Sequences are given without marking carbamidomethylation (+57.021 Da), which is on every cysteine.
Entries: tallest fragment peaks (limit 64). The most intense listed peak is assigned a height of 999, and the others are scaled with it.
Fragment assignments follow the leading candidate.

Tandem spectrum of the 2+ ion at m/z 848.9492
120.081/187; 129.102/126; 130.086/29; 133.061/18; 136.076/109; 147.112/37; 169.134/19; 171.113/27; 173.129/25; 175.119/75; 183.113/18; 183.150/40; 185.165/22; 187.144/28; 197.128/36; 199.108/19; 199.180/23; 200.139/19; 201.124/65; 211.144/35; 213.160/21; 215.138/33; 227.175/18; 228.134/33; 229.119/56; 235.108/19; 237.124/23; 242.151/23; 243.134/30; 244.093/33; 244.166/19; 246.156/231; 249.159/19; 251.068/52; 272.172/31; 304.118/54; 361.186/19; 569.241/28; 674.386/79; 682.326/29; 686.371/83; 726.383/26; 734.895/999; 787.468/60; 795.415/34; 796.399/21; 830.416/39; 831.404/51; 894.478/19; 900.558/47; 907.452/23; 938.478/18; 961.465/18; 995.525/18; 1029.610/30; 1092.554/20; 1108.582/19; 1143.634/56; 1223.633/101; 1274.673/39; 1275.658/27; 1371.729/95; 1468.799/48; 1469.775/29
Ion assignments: {"y1": 175.119, "LI-CO internal": 199.180, "a2": 201.124, "EL-CO internal": 215.138, "LI internal": 227.175, "b2": 229.119, "EL internal": 243.134, "NE internal": 244.093, "y2": 246.156, "y3": 361.186, "PPMNE internal": 569.241, "y6": 674.386, "PPMNEL internal": 682.326, "y12(2+)": 686.371, "y13-NH3(2+)": 726.383, "y13(2+)": 734.895, "y7": 787.468, "y8": 900.558, "b10-H2O": 1092.554, "y10": 1143.634, "b11": 1223.633, "y11": 1274.673, "y12": 1371.729, "y13": 1468.799}
Best hit: VEPPMNELISLLDAR 99%
PTMs: none | Calculated mass: 1695.8866 Da | Precursor error: -1.6 ppm | Cleavages seen: 11 of 14 | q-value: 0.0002 | Source protein: Dystonin (pdam_00009389, A0A3M6TLA7) | Measured neutral mass: 1695.884 Da | Order not fixed by the main ion series: V1-E2, N6-E7, S10-L11

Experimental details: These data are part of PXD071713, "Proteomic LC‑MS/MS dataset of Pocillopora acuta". The sample originates from Pocillopora acuta. Conditions of this sample: material: whole larvae (pool of 10); time: planula larva. Protease for the digest: trypsin. Instrument used: Q Exactive HF. Fragmentation used: HCD.